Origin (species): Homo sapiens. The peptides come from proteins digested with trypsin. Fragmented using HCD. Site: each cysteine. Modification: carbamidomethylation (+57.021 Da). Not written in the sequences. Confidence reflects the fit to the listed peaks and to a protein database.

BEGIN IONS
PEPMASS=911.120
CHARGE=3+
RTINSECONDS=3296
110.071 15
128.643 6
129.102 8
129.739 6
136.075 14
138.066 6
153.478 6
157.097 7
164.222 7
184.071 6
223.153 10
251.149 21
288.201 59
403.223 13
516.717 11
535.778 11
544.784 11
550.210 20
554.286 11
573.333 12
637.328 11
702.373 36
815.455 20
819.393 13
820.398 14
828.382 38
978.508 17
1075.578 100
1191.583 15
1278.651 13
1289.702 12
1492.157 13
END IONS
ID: HLFVHIGQSSPSYSDPYLEAVDIR with an M+1 precursor - 90%
Modifications: none
Bonds covered: 8 of 23
Protein: Transcriptional enhancer factor TEF-3 (TEAD4, Q15561)
Residues: 245-268
Order not shown by the fragments: H1-L2, F3-D15, A20-V21, I23-R24
Marked peaks: 288.20 -> y2 | 403.22 -> y3 | 573.33 -> y5 | 702.37 -> y6 | 815.46 -> y7 | 978.51 -> y8 | 1075.58 -> y9 | 251.15 -> b2 | 828.38 -> b15²⁺ | 544.78 -> b10-H2O²⁺ | 637.33 -> b12-NH3²⁺ | 819.39 -> b15-H2O²⁺ | 223.15 -> a2 | 550.21 -> int(PSYSD) | 110.07 -> Imm-H | 136.08 -> Imm-Y